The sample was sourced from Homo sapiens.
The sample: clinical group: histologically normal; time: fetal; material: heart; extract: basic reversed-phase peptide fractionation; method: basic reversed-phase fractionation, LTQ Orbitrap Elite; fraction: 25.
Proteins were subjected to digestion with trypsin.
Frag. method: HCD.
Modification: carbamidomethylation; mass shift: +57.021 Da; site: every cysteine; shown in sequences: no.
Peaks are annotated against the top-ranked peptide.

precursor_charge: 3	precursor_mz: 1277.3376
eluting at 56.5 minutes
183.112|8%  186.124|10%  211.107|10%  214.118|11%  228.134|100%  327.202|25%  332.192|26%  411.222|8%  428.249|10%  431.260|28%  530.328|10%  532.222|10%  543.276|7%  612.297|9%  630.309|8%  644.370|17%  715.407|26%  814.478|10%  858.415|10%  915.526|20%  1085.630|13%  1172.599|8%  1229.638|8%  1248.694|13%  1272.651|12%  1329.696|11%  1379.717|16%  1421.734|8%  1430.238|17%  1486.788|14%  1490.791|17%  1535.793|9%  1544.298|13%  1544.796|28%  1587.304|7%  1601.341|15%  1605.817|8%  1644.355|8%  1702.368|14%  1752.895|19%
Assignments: 332.192: y3 +GQK; 431.260: y4 +V; 530.328: y5 +V; 644.370: y6 +N; 715.407: y7 +A; 814.478: y8 +V; 915.526: y9 +T; 1085.630: y11 +GI; 1248.694: y12 +Y; 1490.791: y15 +GGQ; 1605.817: y16 +D; 1172.599: y22^2+; 1272.651: y24^2+ +SI; 1379.717: y26^2+ +TL; 1430.238: y27^2+ +T; 1544.298: y29^2+ +DL; 1644.355: y31^2+ +SL; 228.134: b2 +IN; 327.202: b3 +V; 428.249: b4 +T; 543.276: b5 +D; 630.309: b6 +S; 858.415: b8 +LD; 1486.788: b14; 1421.734: y27-17^2+; 1535.793: y29-17^2+; 211.107: b2-17; 411.222: b4-17; 612.297: b6-18; 186.124: int(NV-28); 214.118: int(NV); 1544.796: y29^2+ isotope
Assignment: INVTDSLDLTTLSIKETHKDDGGQYGITVANVVGQK
Estimated confidence: 0.99
PTMs: none; Monoisotopic mass: 3828.9745 Da; Error: +4.3 ppm; Protein's organism: Homo sapiens; Precursor neutral mass: 3828.991 Da; Order not fixed by the main ion series: I1-N2, T11-L12, S13-I14, K15-D20, G22-Q24, G26-I27, G34-K36